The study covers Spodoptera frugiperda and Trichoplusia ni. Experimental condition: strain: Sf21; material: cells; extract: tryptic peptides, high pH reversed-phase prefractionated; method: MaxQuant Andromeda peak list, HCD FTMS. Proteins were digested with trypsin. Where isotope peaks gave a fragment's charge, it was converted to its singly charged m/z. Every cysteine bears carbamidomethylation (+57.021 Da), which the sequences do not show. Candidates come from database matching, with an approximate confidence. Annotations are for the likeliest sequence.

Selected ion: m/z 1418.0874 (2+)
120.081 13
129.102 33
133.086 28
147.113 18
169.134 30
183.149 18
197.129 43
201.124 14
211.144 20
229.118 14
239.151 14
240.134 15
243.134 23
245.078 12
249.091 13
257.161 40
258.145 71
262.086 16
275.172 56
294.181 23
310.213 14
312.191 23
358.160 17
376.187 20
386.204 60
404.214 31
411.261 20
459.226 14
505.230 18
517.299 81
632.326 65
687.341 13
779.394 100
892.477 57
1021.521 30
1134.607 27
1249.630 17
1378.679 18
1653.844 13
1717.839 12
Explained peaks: 120.081 immonium F, 129.102 y1-H2O+, 147.113 y1+, 169.134 a2+, 183.149 int. PL-CO, 197.129 b2+, 201.124 int. DL-CO, 211.144 int. PL, 229.118 int. DL, 243.134 int. LE, 245.078 int. DE, 249.091 int. TM(ox), 257.161 y2-H2O+, 258.145 y2-NH3+, 275.172 y2+, 294.181 int. PLT-H2O, 310.213 b3+, 312.191 int. PLT, 358.160 int. EDL, 376.187 int. IFD, 386.204 y3-H2O+, 404.214 y3+, 411.261 b4+, 459.226 int. PLTM(ox), 505.230 int. EIFD, 517.299 y4+, 632.326 y5+, 687.341 b6+, 779.394 y6+, 892.477 y7+, 1021.521 y8+, 1134.607 y9+, 1249.630 y10+, 1378.679 y11+
Top hit: VPLTM(ox)ES(ph)DEDEDEDLEIFDLEQK
Estimated probability: 85%
Alternative assignments: nothing close
Modified residues: oxidation on M5 and phosphorylation on S7; Theoretical neutral mass: 2834.1617 Da; Precursor mass error: -0.5 ppm; Matched intensity: 92%; Backbone bonds with an ion: 15 of 22; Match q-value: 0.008; From protein: Uncharacterized protein LOC118263821 (LOC118263821, A0A9R0CWT0); Measured neutral mass: 2834.160 Da; Residues the ladder does not order: V1-P2, M5-E6, S7-D12